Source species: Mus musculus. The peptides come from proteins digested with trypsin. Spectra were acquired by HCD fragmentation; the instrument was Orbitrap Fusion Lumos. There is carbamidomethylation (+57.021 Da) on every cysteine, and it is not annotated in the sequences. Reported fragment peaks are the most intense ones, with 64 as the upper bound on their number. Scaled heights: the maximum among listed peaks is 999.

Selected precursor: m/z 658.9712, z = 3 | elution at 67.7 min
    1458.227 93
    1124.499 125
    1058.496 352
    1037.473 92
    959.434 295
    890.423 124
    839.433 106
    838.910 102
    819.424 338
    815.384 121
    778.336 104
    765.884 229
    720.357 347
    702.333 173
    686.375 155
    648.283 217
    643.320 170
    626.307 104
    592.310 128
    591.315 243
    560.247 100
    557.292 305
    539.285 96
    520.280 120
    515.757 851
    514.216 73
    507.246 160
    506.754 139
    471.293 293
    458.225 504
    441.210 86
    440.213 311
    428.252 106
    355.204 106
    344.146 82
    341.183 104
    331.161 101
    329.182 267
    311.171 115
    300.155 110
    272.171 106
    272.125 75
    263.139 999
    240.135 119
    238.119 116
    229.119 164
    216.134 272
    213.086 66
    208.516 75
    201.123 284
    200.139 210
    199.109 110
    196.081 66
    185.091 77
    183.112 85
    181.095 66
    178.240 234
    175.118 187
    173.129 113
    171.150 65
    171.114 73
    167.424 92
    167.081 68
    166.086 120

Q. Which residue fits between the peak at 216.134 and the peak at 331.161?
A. The residue mass of aspartate (D) is 115.027, which matches the gap of 115.027.

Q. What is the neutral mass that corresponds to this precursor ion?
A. 1973.892 Da [(m/z − 1.00728) × 3].

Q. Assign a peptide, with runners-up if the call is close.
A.
* SKDTTDELS(+79.97)VVEAKEPF | 98%

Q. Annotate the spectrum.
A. 166.086 -> y1, 199.109 -> b2-NH3, 216.134 -> b2, 263.139 -> y2, 300.155 -> internal VEA, 311.171 -> internal EAK-H2O, 329.182 -> internal EAK, 331.161 -> b3, 428.252 -> internal VEAK, 458.225 -> internal EAKE, 520.280 -> y4, 591.315 -> y5, 626.307 -> parent-H3PO4+++, 648.283 -> b6, 720.357 -> y6, 819.424 -> y7, 959.434 -> b9-H3PO4, 1058.496 -> b10-H3PO4